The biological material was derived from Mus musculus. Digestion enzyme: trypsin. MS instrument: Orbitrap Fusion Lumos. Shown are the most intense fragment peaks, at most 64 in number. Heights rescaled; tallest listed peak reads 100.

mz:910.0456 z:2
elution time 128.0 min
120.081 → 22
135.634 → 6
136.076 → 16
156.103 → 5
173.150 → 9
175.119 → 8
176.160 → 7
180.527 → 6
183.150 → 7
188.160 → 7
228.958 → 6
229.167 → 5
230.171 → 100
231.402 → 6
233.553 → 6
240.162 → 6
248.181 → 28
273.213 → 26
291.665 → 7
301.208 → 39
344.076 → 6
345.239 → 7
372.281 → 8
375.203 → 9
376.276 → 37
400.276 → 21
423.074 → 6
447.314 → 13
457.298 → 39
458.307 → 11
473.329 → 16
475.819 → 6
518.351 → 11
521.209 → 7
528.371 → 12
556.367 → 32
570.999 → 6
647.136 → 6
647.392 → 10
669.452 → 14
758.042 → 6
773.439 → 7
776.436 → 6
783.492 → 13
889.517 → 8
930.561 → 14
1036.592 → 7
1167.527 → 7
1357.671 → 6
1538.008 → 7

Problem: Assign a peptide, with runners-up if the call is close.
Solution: {"(+229.16)-AVGVLNFLEEAAK(+229.16)": "99%"}

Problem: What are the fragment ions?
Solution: 120.081: imm(F); 230.171: intact tag; 273.213: a1; 301.208: b1; 372.281: a2; 375.203: int. LNF; 376.276: y1; 400.276: b2; 447.314: y2; 457.298: b3; 518.351: y3; 528.371: a4; 556.367: b4; 647.392: y4; 669.452: b5; 776.436: y5; 783.492: b6; 889.517: y6; 930.561: b7; 1036.592: y7